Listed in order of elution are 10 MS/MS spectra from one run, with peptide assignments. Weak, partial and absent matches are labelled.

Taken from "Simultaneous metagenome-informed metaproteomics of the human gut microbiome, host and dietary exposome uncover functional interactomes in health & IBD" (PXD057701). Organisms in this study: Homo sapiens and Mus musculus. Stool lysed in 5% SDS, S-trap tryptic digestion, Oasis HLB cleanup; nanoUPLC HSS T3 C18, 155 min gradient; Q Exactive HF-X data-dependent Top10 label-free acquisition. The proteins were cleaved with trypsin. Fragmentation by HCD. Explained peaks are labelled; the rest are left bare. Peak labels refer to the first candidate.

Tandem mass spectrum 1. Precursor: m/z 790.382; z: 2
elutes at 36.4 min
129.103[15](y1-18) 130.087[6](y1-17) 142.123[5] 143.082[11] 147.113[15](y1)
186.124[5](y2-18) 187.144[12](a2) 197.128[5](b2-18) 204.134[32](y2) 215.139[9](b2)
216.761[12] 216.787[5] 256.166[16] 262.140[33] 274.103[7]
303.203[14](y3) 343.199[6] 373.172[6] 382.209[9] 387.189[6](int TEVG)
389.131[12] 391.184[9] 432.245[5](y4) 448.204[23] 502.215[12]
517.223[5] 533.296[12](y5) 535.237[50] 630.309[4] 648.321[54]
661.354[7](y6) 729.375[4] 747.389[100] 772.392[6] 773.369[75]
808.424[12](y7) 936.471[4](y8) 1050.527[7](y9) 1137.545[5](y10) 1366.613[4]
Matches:
1. LTNNSNQFQTEVGK (90%)
Elemental formula: C66H106N20O25

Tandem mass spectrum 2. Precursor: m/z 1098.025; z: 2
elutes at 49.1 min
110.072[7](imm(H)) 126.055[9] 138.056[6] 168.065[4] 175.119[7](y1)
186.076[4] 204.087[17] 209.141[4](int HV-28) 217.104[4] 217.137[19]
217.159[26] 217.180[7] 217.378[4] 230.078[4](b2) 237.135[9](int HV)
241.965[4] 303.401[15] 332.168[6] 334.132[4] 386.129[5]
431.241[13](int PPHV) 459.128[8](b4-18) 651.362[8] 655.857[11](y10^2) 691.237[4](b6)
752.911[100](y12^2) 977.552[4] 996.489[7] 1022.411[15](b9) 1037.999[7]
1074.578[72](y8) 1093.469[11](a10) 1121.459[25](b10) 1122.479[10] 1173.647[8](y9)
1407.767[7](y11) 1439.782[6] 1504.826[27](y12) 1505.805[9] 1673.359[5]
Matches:
1. DNSC[Carbamidomethyl]VDPPHVPN[HexNAc]ATIVTR (30%)
2. none of these (70%)

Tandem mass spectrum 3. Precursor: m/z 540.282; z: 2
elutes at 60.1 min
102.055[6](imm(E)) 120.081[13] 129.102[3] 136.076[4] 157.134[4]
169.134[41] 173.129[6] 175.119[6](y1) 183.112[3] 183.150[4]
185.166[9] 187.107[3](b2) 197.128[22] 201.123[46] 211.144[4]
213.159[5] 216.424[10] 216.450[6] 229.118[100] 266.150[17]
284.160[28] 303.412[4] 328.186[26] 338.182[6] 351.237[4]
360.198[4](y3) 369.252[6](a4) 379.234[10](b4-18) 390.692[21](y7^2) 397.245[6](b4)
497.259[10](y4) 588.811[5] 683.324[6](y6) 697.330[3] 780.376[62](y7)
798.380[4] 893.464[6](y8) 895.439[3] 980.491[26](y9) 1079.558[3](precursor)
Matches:
1. VSLPGEHGQR (99%)
Elemental formula: C45H74N16O15 | Cleavage: one end was not made by the enzyme

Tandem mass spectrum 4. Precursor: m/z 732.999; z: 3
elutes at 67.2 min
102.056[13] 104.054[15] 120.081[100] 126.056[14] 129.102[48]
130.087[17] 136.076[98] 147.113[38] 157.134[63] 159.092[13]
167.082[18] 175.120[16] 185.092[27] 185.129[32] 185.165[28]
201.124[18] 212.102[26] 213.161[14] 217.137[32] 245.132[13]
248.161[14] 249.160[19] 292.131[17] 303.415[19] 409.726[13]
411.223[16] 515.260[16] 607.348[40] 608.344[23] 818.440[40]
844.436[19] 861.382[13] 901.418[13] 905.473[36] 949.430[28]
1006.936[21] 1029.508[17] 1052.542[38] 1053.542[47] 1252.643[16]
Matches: unknown

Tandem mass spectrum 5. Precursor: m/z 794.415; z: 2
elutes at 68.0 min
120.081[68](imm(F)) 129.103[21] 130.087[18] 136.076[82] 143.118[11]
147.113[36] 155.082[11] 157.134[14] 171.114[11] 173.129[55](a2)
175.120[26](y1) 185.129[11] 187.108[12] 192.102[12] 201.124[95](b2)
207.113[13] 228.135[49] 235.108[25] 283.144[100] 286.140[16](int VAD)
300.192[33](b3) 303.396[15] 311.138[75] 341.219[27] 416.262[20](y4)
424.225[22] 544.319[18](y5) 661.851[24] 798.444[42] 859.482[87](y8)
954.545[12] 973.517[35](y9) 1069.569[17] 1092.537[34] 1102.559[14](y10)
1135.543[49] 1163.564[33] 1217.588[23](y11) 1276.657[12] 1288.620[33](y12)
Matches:
1. SLVADENPFAQGALR (99%)
Elemental formula: C69H110N20O23 | Cleavage: one end was not made by the enzyme

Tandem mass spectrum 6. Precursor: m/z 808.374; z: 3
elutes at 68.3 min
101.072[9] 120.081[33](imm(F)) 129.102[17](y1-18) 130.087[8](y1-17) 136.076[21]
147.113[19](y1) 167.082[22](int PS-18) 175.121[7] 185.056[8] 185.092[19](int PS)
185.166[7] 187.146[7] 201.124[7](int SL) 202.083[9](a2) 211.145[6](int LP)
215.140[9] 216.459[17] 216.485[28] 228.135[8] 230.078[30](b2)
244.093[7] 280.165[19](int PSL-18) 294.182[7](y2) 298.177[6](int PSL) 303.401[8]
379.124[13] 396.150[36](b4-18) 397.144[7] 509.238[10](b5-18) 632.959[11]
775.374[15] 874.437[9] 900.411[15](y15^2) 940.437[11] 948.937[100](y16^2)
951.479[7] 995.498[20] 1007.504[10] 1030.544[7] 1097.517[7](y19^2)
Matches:
1. DNPSLPPFERPEAEAMC[Carbamidomethyl]TSFK (90%)
Elemental formula: C105H159N27O35S2 | Cleavage: one end was not made by the enzyme

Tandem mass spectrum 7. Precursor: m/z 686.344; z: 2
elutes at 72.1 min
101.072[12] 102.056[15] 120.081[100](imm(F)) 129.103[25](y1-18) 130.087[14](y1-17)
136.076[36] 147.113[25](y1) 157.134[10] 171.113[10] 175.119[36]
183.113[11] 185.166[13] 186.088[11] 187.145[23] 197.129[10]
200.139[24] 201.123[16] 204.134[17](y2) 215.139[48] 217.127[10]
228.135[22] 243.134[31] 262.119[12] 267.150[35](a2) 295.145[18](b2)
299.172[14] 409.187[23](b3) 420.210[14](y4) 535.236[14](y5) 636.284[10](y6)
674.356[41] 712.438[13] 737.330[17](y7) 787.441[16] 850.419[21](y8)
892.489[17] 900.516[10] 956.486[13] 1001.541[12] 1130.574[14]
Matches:
1. FFNILTTN[Deamidated]TDGK (99%)
Elemental formula: C62H94N14O21

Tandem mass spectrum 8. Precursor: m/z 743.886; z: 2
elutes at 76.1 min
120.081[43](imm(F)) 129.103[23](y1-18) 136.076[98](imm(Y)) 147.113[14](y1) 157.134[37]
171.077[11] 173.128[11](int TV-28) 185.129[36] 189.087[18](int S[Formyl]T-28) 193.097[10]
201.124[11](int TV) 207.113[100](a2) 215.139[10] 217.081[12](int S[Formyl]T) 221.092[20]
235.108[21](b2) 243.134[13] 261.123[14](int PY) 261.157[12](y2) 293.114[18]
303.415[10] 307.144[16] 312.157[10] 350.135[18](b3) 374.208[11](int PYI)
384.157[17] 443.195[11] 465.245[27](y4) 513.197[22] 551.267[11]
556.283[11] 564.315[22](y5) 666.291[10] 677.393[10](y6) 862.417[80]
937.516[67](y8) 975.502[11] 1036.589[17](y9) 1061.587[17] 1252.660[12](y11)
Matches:
1. SFS[Formyl]TVPYIVGFNK (90%)
Elemental formula: C71H103N15O20

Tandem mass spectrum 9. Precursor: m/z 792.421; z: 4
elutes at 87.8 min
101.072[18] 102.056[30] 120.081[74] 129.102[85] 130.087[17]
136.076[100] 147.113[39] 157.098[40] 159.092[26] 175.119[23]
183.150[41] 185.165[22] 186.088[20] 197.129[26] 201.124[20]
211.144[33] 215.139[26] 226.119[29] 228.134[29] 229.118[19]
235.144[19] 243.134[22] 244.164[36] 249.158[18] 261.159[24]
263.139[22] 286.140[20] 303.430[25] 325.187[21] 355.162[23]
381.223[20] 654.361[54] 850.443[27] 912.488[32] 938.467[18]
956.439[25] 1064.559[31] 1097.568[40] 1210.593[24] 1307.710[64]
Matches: unassigned

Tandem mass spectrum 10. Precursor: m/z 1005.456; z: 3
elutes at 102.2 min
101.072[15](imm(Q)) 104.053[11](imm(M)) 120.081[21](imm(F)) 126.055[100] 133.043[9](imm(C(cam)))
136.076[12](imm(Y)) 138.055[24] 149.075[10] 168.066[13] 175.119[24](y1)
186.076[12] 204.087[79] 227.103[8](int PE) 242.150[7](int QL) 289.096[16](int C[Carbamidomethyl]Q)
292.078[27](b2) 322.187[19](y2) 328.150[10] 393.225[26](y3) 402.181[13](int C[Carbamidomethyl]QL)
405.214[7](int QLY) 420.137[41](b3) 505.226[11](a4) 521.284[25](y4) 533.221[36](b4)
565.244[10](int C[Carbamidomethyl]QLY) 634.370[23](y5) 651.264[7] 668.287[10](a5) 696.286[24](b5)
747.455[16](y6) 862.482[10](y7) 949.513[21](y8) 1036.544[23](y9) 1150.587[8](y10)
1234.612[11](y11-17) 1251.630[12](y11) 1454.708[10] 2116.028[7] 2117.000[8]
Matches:
1. MC[Carbamidomethyl]QLYPET[HexNAc]FMC[Carbamidomethyl]VTNSSDILQAFR (60%)
2. MC[Carbamidomethyl]QLYPETFMC[Carbamidomethyl]VT[HexNAc]NSSDILQAFR (15%)
3. MC[Carbamidomethyl]QLYPETFMC[Carbamidomethyl]VTN[HexNAc]SSDILQAFR (5%)
4. none of these (20%)
These differ only in where the modification sits.